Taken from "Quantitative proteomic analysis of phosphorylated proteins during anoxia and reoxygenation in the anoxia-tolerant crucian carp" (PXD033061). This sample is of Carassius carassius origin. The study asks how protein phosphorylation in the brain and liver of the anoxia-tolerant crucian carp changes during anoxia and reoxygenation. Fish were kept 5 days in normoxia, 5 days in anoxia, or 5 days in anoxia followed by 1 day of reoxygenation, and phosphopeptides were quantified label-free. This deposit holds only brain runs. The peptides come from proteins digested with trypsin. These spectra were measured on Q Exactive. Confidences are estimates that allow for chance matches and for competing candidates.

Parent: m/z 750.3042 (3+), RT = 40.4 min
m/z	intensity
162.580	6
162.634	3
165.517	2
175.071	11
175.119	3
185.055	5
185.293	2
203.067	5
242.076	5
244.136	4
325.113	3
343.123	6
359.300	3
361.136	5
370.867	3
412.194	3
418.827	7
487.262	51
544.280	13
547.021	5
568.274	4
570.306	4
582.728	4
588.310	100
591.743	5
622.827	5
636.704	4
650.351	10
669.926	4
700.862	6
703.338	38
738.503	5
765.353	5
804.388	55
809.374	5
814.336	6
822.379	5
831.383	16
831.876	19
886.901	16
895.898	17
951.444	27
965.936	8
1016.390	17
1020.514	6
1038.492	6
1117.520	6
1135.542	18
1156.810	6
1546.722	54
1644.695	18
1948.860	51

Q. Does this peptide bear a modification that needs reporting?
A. Yes. Modification(s): phosphorylation on S10.

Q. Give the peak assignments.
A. 175.119: y1 +R; 487.262: y4 +PSQ; 244.136: y4^2; 588.310: y5 +T; 703.338: y6 +D; 804.388: y7 +T; 1038.492: y9 +SF; 1135.542: y10 +P; 568.274: y10^2; 1644.695: y14; 203.067: b2 +DS; 361.136: b4 +GT; 570.306: y5-18; 1117.520: y10-18; 1546.722: y14-98; 814.336: y14-17^2; 831.383: y15-98^2; 895.898: y16-98^2; 1948.860: y18-98; 185.055: b2-18; 242.076: b3-18; 343.123: b4-18; 1016.390: b10-98; 175.071: a2

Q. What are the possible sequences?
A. DSGTEDGRES[+79.9663]PSFTDTPSQR [firm, 99%]

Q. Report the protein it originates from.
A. Anion exchange protein (LOC113055022, A0A6P6KWW3, Carassius auratus), residues 88 to 107.

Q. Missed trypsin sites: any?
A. Yes, 1; the enzyme did not cut after R8.

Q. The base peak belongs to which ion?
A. The ion observed at m/z 588.310 is y5. It represents the last 5 residues (TPSQR), charge 1+.

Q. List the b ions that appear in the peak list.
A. b2 and b4.